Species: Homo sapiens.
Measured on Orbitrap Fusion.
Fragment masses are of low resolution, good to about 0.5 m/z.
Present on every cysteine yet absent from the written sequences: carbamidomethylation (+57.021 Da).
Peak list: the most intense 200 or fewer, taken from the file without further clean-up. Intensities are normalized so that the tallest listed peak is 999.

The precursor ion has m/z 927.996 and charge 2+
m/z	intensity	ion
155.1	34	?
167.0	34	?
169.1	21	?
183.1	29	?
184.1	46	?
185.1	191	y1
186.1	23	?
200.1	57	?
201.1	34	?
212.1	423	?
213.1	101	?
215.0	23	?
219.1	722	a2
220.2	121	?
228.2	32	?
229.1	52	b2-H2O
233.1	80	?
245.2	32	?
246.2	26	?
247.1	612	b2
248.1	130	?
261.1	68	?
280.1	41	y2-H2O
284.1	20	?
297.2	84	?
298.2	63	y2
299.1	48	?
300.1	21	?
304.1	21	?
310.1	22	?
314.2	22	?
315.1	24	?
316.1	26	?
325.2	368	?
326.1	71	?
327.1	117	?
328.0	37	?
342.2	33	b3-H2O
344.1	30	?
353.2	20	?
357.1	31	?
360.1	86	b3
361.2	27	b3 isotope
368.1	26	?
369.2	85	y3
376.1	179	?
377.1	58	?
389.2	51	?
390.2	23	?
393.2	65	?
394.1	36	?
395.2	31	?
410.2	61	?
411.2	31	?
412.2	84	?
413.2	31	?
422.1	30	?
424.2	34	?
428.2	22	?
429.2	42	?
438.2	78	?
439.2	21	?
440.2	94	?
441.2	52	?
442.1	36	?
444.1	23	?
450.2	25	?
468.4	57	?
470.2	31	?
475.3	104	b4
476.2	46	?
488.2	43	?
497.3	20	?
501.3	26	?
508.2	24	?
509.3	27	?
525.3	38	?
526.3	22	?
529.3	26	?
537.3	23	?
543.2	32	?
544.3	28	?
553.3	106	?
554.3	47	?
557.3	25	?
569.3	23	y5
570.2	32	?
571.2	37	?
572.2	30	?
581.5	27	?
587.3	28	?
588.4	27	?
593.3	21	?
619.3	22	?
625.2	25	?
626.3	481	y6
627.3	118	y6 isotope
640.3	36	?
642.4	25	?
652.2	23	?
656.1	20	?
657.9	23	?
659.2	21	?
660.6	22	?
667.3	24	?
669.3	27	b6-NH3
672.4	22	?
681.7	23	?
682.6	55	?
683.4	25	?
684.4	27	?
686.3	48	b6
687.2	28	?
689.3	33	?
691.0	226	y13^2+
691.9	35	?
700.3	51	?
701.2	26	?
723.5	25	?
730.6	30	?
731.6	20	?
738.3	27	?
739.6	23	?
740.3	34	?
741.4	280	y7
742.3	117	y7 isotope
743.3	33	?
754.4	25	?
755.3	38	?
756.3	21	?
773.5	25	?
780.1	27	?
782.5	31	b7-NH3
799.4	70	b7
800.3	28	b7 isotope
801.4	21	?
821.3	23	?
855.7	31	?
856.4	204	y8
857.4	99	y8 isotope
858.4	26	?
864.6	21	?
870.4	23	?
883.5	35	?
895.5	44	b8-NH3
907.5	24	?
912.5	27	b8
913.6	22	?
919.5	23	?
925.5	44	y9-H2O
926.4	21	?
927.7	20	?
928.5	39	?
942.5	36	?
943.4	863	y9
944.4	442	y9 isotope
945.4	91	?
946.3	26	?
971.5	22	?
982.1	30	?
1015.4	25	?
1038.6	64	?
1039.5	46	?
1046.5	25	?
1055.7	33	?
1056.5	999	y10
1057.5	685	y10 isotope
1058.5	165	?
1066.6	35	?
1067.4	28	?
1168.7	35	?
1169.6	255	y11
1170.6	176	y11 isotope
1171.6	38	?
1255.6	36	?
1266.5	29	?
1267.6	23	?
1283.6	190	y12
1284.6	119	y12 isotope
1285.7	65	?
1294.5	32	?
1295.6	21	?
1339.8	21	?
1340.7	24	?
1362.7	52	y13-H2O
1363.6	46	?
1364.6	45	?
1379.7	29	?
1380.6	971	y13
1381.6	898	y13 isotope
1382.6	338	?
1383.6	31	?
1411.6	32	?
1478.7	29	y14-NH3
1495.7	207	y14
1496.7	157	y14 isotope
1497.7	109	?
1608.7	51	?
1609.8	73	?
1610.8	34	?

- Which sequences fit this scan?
  VFLDPNILSDDGTVALR[+10.0083] (very high, 99%)